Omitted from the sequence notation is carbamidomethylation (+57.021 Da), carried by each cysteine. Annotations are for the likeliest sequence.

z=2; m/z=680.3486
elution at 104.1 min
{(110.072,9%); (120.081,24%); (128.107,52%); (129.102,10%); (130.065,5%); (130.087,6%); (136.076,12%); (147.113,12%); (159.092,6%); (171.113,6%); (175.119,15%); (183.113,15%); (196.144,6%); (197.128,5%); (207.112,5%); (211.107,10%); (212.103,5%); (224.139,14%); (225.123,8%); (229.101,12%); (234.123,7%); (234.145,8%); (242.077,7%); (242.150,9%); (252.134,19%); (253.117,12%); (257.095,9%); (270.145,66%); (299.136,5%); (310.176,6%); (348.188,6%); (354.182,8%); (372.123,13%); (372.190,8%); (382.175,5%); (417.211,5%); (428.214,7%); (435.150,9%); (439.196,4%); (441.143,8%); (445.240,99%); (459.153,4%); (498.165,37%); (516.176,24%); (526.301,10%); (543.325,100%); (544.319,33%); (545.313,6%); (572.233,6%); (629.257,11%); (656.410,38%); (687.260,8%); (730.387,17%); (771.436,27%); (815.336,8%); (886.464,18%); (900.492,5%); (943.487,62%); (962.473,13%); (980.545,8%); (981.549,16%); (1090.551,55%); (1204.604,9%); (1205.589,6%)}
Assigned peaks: 175.119 (y1), 543.325 (y5), 656.410 (y6), 771.436 (y7), 886.464 (y8), 943.487 (y9), 1090.551 (y10), 1204.604 (y11), 270.145 (b2), 417.211 (b3), 526.301 (y5-NH3), 252.134 (b2-H2O), 253.117 (b2-NH3), 572.233 (b5-NH3), 687.260 (b6-NH3), 128.107 (a1), 242.150 (a2), 435.150 (internal FGDD), 120.081 (imm. F)
Top candidate: [Acetyl]-LNFGDDIPSALR
Assignment confidence: tentative
Alternatives: -
Precursor neutral mass: 1358.683 Da

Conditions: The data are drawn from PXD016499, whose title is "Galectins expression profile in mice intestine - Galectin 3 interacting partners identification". Biological source: Mus musculus. Sample conditions: strain: C57BL/6; material: jejunum enterocytes. Cleaved with trypsin. Fragmentation was carried out by HCD.